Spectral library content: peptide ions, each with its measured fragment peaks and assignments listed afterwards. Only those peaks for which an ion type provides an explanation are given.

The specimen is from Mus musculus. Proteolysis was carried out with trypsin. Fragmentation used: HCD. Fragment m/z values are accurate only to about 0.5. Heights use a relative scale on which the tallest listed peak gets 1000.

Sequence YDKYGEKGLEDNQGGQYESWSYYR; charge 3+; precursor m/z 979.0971
> pic 136.1 intensité 293 "imm. Y"
> pic 175.1 intensité 272 "y1"
> pic 279.1 intensité 115 "b2"
> pic 338.1 intensité 160 "y2"
> pic 389.1 intensité 136 "b3-H2O"
> pic 407.2 intensité 219 "b3"
> pic 501.3 intensité 259 "y3"
> pic 502.1 intensité 97 "y3 iso1"
> pic 552.2 intensité 170 "b4-H2O"
> pic 570.2 intensité 537 "b4"
> pic 588.3 intensité 564 "y4"
> pic 589.3 intensité 183 "y4 iso1"
> pic 649.7 intensité 180 "b17+++ or b11++"
> pic 762.5 intensité 377 "y12++"
> pic 771.0 intensité 414 "b13++"
> pic 774.4 intensité 597 "y5"
> pic 861.4 intensité 955 "y6"
> pic 862.5 intensité 362 "y6 iso1"
> pic 886.7 intensité 306 "y22+++"
> pic 892.1 intensité 638 "b16++"
> pic 990.4 intensité 833 "y7"
> pic 991.4 intensité 491 "y7 iso1"
> pic 1054.5 intensité 160 "b9"
> pic 1090.6 intensité 215 "y18++"
> pic 1153.5 intensité 1000 "y8"
> pic 1154.5 intensité 560 "y8 iso1"
> pic 1174.8 intensité 256 "b20++ or y20-H2O++"
> pic 1183.7 intensité 650 "y20++ or b10"
> pic 1264.9 intensité 330 "y21++"
> pic 1281.6 intensité 270 "y9"
> pic 1298.6 intensité 145 "b11"
> pic 1299.6 intensité 146 "b22++"
> pic 1338.5 intensité 342 "y10"
> pic 1339.5 intensité 224 "y10 iso1"
> pic 1395.6 intensité 514 "y11"
> pic 1396.6 intensité 288 "y11 iso1"
Confidence: 99%